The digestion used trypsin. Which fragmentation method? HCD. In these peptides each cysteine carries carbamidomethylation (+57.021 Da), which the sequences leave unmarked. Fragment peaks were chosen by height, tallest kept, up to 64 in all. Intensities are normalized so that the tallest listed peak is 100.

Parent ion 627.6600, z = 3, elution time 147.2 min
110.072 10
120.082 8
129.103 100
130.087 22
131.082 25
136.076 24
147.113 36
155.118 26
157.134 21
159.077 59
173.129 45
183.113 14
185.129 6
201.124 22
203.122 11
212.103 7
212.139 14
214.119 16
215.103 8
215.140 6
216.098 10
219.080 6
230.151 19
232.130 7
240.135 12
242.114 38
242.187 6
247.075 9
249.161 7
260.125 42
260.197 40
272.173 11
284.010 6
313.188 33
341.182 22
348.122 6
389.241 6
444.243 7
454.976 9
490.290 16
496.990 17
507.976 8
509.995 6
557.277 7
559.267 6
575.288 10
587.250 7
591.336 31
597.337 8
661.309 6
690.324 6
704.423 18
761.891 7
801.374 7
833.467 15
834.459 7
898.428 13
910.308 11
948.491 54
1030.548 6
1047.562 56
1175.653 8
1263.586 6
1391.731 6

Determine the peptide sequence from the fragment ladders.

The uncharged mass of the precursor at m/z 627.6600 (3+) is 1879.958 Da.

Reading from the C-terminal end, the y series starts at water plus a proton (19.018):
y1 147.113: +128.095 = K
y2 260.197: +113.084 = L/I
y3 389.241: +129.044 = E
y4 490.290: +101.049 = T
y5 591.336: +101.046 = T
y6 704.423: +113.087 = L/I
y7 833.467: +129.044 = E
y8 948.491: +115.024 = D
y9 1047.562: +99.071 = V
y10 1175.653: +128.091 = K
y12 1391.731: +216.078 = tentatively D + T, or E + S, order unknown
Last y -> MH+ (whole peptide): 489.23 = a stretch that the mass alone does not identify

b ladder from the N-terminus, baseline proton = 1.007:
b2 159.077: +158.070 = tentatively A + S, or G + T, order unknown
b3 260.125: +101.048 = T

The complement of y 1391.731 lies 230.12 from b 260.125: tentatively M + V, order unknown

So far the sequence reads <158.070>T<230.12><216.078>KVDELTTELK, with masses in place of the unread parts. Read L as L or I.

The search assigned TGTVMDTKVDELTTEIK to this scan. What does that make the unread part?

TG weighs 158.069, for the gap of 158.070.
VM weighs 230.109, for the gap of 230.12.
DT weighs 216.075, for the gap of 216.078.
Whole peptide: calculated 1879.945 Da, measured 1879.958.

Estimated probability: 99%
Peak labels: 147.11 y(1)+, 260.20 y(2)+, 389.24 y(3)+, 490.29 y(4)+, 591.34 y(5)+, 704.42 y(6)+, 833.47 y(7)+, 948.49 y(8)+, 1047.56 y(9)+, 1175.65 y(10)+, 1391.73 y(12)+, 761.89 y(13)++, 159.08 b(2)+, 260.13 b(3)+, 129.10 y(1)-H2O+, 130.09 y(1)-NH3+, 242.19 y(2)-H2O+, 242.11 b(3)-H2O+, 341.18 b(4)-H2O+, 587.25 b(6)-H2O+, 131.08 a(2)+, 232.13 a(3)+, 173.13 internal-TV-CO, 183.11 internal-TV-H2O, 201.12 internal-TV, 212.14 internal-TK-H2O, 215.10 internal-VD, 215.14 internal-LT, 219.08 internal-MD-CO, 230.15 internal-TK, 247.08 internal-MD, 348.12 internal-MDT, 444.24 internal-DTKV